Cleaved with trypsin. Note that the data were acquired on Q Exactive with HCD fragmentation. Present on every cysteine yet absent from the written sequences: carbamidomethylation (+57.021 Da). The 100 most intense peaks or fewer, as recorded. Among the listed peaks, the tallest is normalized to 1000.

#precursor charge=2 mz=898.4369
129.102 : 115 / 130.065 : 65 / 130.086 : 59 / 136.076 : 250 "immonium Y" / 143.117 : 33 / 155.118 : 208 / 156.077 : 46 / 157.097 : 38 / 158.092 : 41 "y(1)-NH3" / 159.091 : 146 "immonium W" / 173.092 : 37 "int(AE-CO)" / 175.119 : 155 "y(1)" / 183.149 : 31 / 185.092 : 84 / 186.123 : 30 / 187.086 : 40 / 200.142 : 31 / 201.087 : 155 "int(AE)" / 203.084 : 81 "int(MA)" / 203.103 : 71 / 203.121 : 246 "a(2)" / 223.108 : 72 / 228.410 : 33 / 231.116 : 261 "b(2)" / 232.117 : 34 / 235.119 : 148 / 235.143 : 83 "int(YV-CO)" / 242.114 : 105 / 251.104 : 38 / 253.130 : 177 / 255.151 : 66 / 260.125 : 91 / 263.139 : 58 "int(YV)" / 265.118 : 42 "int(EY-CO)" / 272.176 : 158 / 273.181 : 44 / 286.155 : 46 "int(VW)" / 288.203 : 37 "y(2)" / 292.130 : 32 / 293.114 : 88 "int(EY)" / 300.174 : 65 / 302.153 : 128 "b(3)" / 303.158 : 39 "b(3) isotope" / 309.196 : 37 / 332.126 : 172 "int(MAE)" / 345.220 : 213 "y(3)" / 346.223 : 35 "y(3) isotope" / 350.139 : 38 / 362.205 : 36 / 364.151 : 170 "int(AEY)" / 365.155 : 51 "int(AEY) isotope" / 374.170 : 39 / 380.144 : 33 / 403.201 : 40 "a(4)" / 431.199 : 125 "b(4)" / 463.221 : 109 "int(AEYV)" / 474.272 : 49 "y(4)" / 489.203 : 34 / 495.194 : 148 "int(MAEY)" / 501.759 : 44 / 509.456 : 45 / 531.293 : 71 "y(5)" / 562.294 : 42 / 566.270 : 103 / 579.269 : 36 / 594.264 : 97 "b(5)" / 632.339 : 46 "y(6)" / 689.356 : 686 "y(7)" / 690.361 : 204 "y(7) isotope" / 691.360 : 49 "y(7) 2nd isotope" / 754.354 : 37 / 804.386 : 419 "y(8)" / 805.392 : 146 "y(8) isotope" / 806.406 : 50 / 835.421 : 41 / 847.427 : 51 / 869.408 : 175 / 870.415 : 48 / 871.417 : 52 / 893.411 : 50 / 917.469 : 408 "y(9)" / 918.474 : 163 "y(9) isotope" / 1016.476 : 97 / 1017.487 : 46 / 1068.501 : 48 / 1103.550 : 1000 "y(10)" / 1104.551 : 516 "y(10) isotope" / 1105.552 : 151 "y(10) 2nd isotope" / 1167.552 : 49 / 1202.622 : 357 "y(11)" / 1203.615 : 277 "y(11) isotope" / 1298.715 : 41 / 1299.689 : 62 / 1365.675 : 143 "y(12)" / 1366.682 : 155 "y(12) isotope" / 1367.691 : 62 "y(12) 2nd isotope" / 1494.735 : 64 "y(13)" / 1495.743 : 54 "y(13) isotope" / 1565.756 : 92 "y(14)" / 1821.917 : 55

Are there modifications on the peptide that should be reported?
Negative.

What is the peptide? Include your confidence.
VMAEYVWIDGTGEGLR
Conf.: 99%
Could also be: none found

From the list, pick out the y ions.
y1, y2, y3, y4, y5, y6, y7, y8, y9, y10, y11, y12, y13 and y14.

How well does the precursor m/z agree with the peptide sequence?
The calculated m/z is 898.4378, so the error is -1.0 ppm.